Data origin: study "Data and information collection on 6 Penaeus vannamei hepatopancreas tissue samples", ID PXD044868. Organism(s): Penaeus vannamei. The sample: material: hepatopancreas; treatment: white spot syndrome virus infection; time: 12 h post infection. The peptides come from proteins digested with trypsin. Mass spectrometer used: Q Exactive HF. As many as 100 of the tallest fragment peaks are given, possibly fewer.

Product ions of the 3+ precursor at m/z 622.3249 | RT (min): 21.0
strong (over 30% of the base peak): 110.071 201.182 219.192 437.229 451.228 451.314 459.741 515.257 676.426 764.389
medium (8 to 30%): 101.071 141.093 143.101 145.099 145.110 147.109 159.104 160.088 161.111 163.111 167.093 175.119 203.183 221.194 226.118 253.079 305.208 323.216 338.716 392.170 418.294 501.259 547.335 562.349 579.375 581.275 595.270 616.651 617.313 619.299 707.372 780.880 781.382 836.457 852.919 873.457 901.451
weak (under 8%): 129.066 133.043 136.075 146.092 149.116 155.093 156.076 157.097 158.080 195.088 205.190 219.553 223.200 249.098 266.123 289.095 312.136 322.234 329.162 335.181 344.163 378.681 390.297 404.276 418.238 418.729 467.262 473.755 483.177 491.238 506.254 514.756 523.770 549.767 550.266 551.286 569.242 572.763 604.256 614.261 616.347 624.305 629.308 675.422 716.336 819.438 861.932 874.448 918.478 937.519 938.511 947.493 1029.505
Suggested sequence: [+304.2054]-LEC[+57.0215]GHQC[+57.0215]PQK[+304.2054] [0.99]
Modifications: an iTRAQ 8-plex tag on the N-terminus, carbamidomethylation on C3, carbamidomethylation on C7 and an iTRAQ 8-plex tag on K10 | Formula: C64[13C]14H129N23[15N]2O23S2 | Monoisotopic mass: 1863.9545 Da | Mass error: -0.9 ppm | Intensity explained: 46% | From protein: NFX1-type zinc finger-containing protein 1 (C7M84_018801, A0A423SGM6) | Protein positions: 348-357 | Protein's organism: Penaeus vannamei | Measured neutral mass: 1863.953 Da | Residues the ladder does not order: none
What each peak is:
* 101.071 = immonium Q
* 110.071 = immonium H
* 133.043 = immonium C(cam)
* 167.093 = internal GH-CO
* 195.088 = internal GH
* 226.118 = internal PQ
* 266.123 = internal HQ
* 289.095 = internal QC[+57.0215]
* 338.716 = y3²⁺
* 390.297 = a1
* 418.294 = b1
* 418.729 = y4²⁺
* 451.228 = b5²⁺
* 451.314 = y1
* 483.177 = internal C[+57.0215]GHQ
* 506.254 = b6-H2O²⁺
* 515.257 = b6²⁺
* 547.335 = b2
* 551.286 = y6²⁺
* 562.349 = y2-NH3
* 579.375 = y2
* 595.270 = b7²⁺
* 616.651 = parent-NH3³⁺
* 676.426 = y3
* 707.372 = b3
* 764.389 = b4
* 819.438 = y4-NH3
* 836.457 = y4
* 873.457 = a5
* 901.451 = b5
* 947.493 = y5-NH3
* 1029.505 = b6